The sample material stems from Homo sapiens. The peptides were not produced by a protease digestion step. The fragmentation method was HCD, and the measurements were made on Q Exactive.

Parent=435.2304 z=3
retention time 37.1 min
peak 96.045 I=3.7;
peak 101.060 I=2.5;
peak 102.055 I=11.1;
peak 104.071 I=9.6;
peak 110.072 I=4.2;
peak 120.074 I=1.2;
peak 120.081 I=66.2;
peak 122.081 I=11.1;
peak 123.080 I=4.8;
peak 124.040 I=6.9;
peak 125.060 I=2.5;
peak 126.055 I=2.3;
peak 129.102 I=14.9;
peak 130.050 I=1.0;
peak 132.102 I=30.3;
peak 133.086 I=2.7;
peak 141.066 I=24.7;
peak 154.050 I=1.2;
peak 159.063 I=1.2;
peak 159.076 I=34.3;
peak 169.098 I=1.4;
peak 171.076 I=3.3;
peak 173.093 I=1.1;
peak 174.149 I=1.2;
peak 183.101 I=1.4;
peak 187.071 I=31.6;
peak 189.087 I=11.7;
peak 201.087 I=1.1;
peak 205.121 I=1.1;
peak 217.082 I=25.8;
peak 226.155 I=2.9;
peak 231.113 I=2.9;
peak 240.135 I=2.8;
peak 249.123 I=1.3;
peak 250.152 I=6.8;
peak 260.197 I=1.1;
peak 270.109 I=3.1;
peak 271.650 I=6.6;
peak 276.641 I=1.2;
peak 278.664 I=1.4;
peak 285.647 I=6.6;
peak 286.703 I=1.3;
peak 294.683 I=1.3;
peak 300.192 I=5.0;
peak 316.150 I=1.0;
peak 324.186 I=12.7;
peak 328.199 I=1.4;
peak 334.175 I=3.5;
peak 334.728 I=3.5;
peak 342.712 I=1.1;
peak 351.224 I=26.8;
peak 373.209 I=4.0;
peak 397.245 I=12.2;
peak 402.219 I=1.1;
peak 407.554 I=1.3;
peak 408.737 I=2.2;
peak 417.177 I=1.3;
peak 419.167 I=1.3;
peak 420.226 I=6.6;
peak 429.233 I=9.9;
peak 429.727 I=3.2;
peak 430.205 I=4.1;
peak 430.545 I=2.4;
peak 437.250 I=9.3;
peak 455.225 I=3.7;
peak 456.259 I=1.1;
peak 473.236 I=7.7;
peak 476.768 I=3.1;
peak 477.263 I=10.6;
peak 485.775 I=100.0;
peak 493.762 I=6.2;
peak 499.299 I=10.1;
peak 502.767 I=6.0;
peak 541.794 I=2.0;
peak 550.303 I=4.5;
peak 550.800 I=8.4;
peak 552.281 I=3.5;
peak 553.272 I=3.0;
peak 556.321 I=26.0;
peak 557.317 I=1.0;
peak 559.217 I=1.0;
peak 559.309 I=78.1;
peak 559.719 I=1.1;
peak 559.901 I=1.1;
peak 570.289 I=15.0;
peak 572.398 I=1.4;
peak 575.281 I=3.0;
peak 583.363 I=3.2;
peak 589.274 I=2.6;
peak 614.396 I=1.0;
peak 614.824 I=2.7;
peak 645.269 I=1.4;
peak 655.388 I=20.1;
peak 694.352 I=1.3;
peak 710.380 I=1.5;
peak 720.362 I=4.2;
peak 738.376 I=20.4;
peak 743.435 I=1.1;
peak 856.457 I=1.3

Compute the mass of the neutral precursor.
1302.669 Da; that is (m/z − 1.00728) times 3.

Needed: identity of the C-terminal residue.
Leucine or isoleucine, written L/I.

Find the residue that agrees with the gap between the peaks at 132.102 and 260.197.
Difference 128.095, in line with lysine (K) (residue mass 128.095).

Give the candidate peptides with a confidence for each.
GEFPGDERRKL (very high, 99%)

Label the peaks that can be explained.
132.10 = y1, 260.20 = y2, 572.40 = y4, 286.70 = y4 2+, 351.22 = y5 2+, 408.74 = y6 2+, 437.25 = y7 2+, 485.78 = y8 2+, 324.19 = y8 3+, 559.31 = y9 2+, 373.21 = y9 3+, 187.07 = b2, 342.71 = y5-NH3 2+, 856.46 = y7-NH3, 476.77 = y8-H2O 2+, 477.26 = y8-NH3 2+, 550.30 = y9-H2O 2+, 550.80 = y9-NH3 2+, 614.82 = y10-H2O 2+, 159.08 = a2, 270.11 = int. PGD, 417.18 = int. FPGD, 102.06 = imm E, 120.08 = imm F